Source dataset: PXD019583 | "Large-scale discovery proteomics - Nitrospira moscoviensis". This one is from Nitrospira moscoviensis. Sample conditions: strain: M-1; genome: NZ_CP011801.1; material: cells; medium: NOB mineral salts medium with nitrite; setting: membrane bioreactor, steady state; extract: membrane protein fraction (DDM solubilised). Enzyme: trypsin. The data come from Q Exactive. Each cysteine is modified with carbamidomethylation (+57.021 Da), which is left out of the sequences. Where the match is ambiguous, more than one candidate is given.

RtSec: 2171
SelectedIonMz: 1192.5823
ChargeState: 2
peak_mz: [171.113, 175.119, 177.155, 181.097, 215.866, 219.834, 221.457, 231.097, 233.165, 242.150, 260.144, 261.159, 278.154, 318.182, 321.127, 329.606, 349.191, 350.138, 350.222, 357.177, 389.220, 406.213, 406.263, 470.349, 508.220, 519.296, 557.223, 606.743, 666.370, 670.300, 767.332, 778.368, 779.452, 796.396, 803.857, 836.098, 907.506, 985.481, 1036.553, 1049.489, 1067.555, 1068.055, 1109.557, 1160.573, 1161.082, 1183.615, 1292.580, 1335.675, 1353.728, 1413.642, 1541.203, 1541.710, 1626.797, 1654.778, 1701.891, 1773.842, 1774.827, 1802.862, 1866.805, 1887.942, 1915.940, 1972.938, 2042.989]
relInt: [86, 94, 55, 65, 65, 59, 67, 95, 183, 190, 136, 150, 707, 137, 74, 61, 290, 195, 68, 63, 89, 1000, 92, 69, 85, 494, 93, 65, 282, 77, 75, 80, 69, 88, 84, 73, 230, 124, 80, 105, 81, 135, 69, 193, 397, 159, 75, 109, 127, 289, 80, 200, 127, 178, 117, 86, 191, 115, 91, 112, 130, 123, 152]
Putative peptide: ADYWM(ox)PLRPESDGALFLGAMK (99%)
Modifications: oxidation on M5 | Molecular formula: C108H162N26O31S2 | Theoretical neutral mass: 2383.1341 Da | Intensity explained: 57% | Backbone bonds with an ion: 11 of 20 | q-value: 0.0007 | Measured neutral mass: 2383.150 Da | Stretches of unproven order: A1-Y3, W4-M5, P6-R8, P9-E10, S11-D12, G13-A14, M20-K21
Annotation: 406.213 y4, 278.154 y2, 519.296 y5, 1161.082 p-CH4SO^2+ isotope, 349.191 y3, 1413.642 b12-CH4SO, 666.370 y6, 907.506 y9, 1541.710 b14-CH4SO, 350.138 b3, 1160.573 p-CH4SO^2+, 242.150 GAL internal, 318.182 FLG internal, 260.144 y2-H2O, 1701.891 y16, 1335.675 y13, 1049.489 b8, 557.223 PESDGA internal, 389.220 GALF internal, 1109.557 y11, 779.452 y7, 357.177 DGAL internal